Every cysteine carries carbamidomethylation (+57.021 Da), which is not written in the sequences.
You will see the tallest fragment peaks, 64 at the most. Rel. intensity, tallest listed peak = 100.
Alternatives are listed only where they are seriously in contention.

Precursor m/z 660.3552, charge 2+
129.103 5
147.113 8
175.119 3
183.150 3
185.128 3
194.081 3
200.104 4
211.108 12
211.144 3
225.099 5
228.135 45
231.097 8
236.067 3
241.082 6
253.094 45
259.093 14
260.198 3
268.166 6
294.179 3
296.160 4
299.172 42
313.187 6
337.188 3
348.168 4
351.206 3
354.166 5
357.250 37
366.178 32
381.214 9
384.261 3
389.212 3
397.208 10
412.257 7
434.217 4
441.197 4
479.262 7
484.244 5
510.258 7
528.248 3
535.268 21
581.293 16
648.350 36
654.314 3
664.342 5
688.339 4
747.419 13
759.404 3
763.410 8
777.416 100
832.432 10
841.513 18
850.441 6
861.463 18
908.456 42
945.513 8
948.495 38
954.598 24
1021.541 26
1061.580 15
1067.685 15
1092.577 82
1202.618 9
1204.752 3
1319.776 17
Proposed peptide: VQALMPVAESFK
Posterior probability: 0.99
Not ruled out: -
Mods: none; Molecular formula: C60H98N14O17S; Calculated mass: 1318.6955 Da; Error: +0.3 ppm; Explained intensity: 50%; From protein: Ribosome assembly protein 1 (LOC113503609, A0A7E5WLA0); Protein positions: 964-975; Measured neutral mass: 1318.696 Da
Assignments: 147.113 = y1, 294.179 = y2, 381.214 = y3, 510.258 = y4, 581.293 = y5, 777.416 = y7, 389.212 = y7 2+, 908.456 = y8, 1021.541 = y9, 1092.577 = y10, 228.135 = b2, 299.172 = b3, 412.257 = b4, 129.103 = y1-H2O, 759.404 = y7-H2O, 1202.618 = y11-H2O, 211.108 = b2-NH3, 384.261 = a4, 185.128 = internal-AL, 200.104 = internal-QA, 268.166 = internal-PVA, 313.187 = internal-QAL, 397.208 = internal-PVAE, 484.244 = internal-PVAES

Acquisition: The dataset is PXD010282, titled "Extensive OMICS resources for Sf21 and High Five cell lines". Species listed for the study: Spodoptera frugiperda and Trichoplusia ni. Experimental condition: strain: High Five; material: cells; extract: tryptic peptides, high pH reversed-phase prefractionated; method: MaxQuant Andromeda peak list, HCD FTMS. Digestion enzyme: trypsin. Processing: isotope clusters collapsed and converted to charge 1; other peaks left as measured.